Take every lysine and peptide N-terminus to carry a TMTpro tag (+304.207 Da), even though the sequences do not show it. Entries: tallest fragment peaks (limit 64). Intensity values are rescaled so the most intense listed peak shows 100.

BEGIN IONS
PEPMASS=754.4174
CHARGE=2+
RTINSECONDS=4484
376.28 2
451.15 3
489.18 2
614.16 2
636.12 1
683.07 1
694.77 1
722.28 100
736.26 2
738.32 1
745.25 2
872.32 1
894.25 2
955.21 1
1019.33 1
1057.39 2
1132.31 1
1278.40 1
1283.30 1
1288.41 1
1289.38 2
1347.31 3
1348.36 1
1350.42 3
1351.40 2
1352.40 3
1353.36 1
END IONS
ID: ALM(ox)EEYK [strong]
Matched intensity: 7%
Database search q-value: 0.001
Neutral mass: 1506.820 Da
Order not shown by the fragments: M3-Y6
Ion assignments: 376.28 (b1), 451.15 (y1), 489.18 (b2), 1057.39 (b6)

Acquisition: The sample originates from Bacillus phage SPO1. Experimental condition: material: phage-infected cell lysate; extract: soluble protein after heat treatment (PISA); multiplexed conditions: buffer control, 3′3′-cGAMP 200 µM, 3′3′-cGG 200 µM; heat gradient 48–58 °C. Proteins were subjected to digestion with trypsin. MS/MS on Orbitrap Eclipse, fragmentation by CID. MS2 resolution: low (0.5 m/z tolerance).